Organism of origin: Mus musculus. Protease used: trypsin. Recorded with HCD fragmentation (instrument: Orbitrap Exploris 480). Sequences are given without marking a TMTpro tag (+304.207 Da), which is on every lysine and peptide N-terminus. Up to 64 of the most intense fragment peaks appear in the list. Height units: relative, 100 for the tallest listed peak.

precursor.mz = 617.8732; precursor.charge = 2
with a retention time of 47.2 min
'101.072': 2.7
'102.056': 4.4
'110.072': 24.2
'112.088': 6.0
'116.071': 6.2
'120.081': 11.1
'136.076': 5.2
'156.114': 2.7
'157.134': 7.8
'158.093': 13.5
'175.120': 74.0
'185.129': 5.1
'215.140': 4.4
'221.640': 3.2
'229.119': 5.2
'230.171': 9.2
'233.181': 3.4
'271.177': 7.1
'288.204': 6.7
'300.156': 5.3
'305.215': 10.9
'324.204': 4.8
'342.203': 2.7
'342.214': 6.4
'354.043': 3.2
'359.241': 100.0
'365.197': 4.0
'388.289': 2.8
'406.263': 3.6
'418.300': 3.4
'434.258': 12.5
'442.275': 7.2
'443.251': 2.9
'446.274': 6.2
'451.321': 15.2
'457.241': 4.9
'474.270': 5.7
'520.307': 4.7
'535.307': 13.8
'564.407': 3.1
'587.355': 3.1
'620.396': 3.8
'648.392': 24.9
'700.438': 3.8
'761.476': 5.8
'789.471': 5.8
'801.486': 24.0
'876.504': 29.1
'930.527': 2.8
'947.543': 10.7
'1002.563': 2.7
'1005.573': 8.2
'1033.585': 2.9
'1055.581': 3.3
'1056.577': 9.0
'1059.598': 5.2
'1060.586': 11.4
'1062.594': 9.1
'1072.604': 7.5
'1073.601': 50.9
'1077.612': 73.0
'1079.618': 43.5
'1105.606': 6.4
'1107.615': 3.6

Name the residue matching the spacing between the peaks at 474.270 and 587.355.
Peak-to-peak difference 113.085; matches leucine or isoleucine (L/I), residue mass 113.084.

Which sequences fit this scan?
ETLLDAIR (prob. 99%)

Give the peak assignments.
m/z 102.056: E immonium
m/z 112.088: R-NH3 immonium
m/z 157.134: AI-CO internal
m/z 158.093: y1-NH3
m/z 175.120: y1
m/z 185.129: AI internal
m/z 215.140: TL internal
m/z 229.119: LD internal
m/z 271.177: y2-NH3
m/z 288.204: y2
m/z 300.156: LDA internal
m/z 305.215: cleaved tag
m/z 342.203: LLD internal
m/z 342.214: y3-NH3
m/z 359.241: y3
m/z 406.263: a1
m/z 434.258: b1
m/z 443.251: TLLD internal
m/z 457.241: y4-NH3
m/z 474.270: y4
m/z 535.307: b2
m/z 587.355: y5
m/z 620.396: a3
m/z 648.392: b3
m/z 700.438: y6
m/z 761.476: b4
m/z 801.486: y7
m/z 876.504: b5
m/z 947.543: b6

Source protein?
Collagen alpha-1(XIV) chain (Col14a1, Q80X19), residues 1095 to 1102.

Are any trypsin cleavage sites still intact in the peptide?
None.